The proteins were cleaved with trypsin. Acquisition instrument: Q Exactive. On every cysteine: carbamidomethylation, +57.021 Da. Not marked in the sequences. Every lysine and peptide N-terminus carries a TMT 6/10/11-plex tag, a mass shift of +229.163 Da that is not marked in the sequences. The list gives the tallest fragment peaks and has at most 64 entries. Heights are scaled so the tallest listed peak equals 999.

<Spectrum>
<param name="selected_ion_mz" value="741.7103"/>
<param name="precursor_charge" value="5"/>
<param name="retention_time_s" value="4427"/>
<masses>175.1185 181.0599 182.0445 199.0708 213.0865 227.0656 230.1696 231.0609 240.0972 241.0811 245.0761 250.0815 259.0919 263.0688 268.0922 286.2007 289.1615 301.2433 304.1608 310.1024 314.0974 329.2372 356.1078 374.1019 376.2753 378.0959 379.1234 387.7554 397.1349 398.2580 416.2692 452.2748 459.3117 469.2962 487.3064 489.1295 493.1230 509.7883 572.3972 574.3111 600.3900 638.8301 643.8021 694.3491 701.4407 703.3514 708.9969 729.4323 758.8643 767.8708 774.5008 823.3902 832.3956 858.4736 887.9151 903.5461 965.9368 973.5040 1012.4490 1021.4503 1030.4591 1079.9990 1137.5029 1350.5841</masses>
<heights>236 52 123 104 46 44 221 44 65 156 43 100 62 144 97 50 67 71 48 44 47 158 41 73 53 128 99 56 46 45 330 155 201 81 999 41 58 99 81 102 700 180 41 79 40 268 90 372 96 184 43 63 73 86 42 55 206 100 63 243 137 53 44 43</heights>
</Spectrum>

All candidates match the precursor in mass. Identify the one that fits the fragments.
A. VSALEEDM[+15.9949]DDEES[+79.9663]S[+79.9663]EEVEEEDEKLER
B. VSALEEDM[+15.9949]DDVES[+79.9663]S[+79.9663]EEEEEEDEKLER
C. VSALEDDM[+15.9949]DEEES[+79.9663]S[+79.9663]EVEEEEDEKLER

B

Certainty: 0.99
Assignments: 175.12 y1, 304.16 y2, 774.50 y4, 387.76 y4^2, 903.55 y5, 452.27 y5^2, 509.79 y6^2, 574.31 y7^2, 638.83 y8^2, 703.35 y9^2, 767.87 y10^2, 832.40 y11^2, 329.24 b1, 416.27 b2, 487.31 b3, 600.39 b4, 729.43 b5, 858.47 b6, 973.50 b7, 1350.58 b10, 694.35 y9-18^2, 758.86 y10-18^2, 823.39 y11-18^2, 887.92 y12-18^2, 398.26 b2-18, 469.30 b3-18, 301.24 a1, 459.31 a3, 572.40 a4, 701.44 a5, 227.07 int. ED-18, 231.06 int. DD, 241.08 int. EE-18, 245.08 int. ED, 259.09 int. EE, 263.07 int. DM[+15.9949], 378.10 int. DM[+15.9949]D, 493.12 int. DM[+15.9949]DD, 230.17 whole tag